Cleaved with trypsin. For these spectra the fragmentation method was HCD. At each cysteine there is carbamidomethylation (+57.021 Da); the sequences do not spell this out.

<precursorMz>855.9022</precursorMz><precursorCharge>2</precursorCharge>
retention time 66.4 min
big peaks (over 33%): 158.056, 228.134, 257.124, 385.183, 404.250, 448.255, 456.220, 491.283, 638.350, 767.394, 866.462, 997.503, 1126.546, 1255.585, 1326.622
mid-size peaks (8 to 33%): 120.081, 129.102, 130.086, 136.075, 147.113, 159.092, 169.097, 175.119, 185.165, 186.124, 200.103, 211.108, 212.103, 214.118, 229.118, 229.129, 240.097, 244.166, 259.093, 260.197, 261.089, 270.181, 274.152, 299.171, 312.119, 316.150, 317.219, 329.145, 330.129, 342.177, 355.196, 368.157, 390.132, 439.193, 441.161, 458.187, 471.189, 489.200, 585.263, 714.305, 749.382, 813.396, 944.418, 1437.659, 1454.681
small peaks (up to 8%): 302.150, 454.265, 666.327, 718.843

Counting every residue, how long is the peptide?
It contains 15 residues.

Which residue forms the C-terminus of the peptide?
The residue is lysine (K).

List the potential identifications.
[+43.0058]-NVQAEEMVEFSSGLK (prob. 99%)

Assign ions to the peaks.
mz,ion
120.081,imm F
129.102,y1-H2O
130.086,y1-NH3
147.113,y1
158.056,b1
200.103,internal QA
211.108,internal VE-H2O
228.134,internal VQ
229.118,internal VE
229.129,a2
240.097,b2-NH3
257.124,b2
259.093,internal EE
260.197,y2
261.089,internal EM
299.171,internal VQA
312.119,internal AEE-H2O
317.219,y3
329.145,internal QAE
330.129,internal AEE
368.157,b3-NH3
385.183,b3
390.132,internal EEM
404.250,y4
439.193,b4-NH3
456.220,b4
458.187,internal QAEE
489.200,internal EEMV
491.283,y5
585.263,b5
638.350,y6
714.305,b6
718.843,y13-H2O 2+
749.382,y7-H2O
767.394,y7
866.462,y8
944.418,b8
997.503,y9
1126.546,y10
1255.585,y11
1326.622,y12
1437.659,y13-NH3
1454.681,y13

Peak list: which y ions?
y1, y2, y3, y4, y5, y6, y7, y8, y9, y10, y11, y12 and y13.

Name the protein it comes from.
ATP synthase F(1) complex subunit alpha, mitochondrial (ATP5F1A, P25705), residues 89 to 103.